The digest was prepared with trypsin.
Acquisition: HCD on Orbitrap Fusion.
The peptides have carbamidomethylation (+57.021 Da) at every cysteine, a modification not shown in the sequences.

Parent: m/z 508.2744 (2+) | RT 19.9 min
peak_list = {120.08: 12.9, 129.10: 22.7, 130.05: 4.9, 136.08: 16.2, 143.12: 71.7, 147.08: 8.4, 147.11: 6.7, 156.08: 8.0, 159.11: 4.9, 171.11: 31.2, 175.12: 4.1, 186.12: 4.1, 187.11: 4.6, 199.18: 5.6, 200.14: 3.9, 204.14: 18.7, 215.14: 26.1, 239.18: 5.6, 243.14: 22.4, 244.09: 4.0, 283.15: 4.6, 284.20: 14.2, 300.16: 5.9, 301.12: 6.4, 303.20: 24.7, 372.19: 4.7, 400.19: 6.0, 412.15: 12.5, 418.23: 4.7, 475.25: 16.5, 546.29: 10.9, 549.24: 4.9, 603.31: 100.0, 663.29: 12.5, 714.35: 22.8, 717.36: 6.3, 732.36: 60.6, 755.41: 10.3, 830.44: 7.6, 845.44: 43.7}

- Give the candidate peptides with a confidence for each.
  GILEGAGDVGK
Confidence in the match: almost certain, 99%
Runners-up: n/a

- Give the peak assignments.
  147.11 [y1], 204.14 [y2], 303.20 [y3], 418.23 [y4], 475.25 [y5], 546.29 [y6], 603.31 [y7], 732.36 [y8], 845.44 [y9], 171.11 [b2], 284.20 [b3], 129.10 [y1-H2O], 186.12 [y2-H2O], 187.11 [y2-NH3], 714.35 [y8-H2O], 143.12 [a2], 215.14 [internal LE-CO], 243.14 [internal LE], 244.09 [internal AGD], 300.16 [internal LEG], 301.12 [internal GAGD]

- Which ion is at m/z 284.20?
  m/z 284.20 = b3; the first 3 residues (GIL), charge 1+.

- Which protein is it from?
  AsmA domain-containing protein (KsCSTR_37340, A0A6G7GUW6, Kuenenia stuttgartiensis), residues 272 to 282 (not unique: other genes encoding it, 2).